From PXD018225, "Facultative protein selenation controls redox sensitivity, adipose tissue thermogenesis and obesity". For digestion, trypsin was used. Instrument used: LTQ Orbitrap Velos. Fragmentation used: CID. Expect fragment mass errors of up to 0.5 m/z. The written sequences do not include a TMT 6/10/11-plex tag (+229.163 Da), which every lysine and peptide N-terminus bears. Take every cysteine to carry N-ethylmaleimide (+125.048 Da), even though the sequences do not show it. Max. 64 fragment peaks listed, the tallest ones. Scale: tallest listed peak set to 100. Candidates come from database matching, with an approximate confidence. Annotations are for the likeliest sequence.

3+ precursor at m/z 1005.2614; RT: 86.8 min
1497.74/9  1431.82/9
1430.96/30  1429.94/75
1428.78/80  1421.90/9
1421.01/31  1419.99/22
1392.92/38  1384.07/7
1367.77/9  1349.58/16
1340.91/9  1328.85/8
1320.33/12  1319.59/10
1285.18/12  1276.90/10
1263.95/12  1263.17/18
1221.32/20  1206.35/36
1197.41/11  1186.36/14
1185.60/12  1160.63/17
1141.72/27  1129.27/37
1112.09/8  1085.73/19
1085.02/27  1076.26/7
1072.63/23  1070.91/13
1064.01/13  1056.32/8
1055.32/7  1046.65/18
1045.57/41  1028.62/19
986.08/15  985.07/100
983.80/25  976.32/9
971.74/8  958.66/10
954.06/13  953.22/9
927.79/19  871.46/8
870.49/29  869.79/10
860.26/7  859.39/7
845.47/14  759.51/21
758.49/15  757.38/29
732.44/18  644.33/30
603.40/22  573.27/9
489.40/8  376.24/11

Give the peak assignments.
376.24 [y1+] | 489.40 [y2+] | 573.27 [b3+] | 603.40 [y3+] | 644.33 [b4+] | 732.44 [y4+] | 757.38 [b5+] | 758.49 [b5+ isotope] | 759.51 [y9++] | 845.47 [y5+] | 859.39 [y11++] | 870.49 [b6+] | 871.46 [b6+ isotope] | 927.79 [b13++] | 958.66 [y6+] | 985.07 [b14++] | 1028.62 [b15++ or y7-NH3+] | 1045.57 [y7+] | 1046.65 [y7+ isotope] | 1072.63 [y15++] | 1076.26 [b16-H2O++] | 1085.02 [b16++] | 1129.27 [y16++] | 1141.72 [b17++] | 1160.63 [y8+] | 1185.60 [y17++] | 1206.35 [b18++] | 1221.32 [y18++] | 1263.17 [b19++] | 1285.18 [y19++] | 1319.59 [b20++] | 1349.58 [y20++] | 1367.77 [b11+]

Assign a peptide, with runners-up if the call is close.
SQQALLQGQLAEKDSLIENLK
P(correct): 99%

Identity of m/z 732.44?
Ion y4+ is the peak at m/z 732.44: the last 4 residues (ENLK), charge 1+.

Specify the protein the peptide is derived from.
General vesicular transport factor p115 (Uso1, Q9Z1Z0), residues 744 to 764.

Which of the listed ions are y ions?
y1, y2, y3, y4, y5, y6, y7, y8, y9, y11, y15, y16, y17, y18, y19 and y20.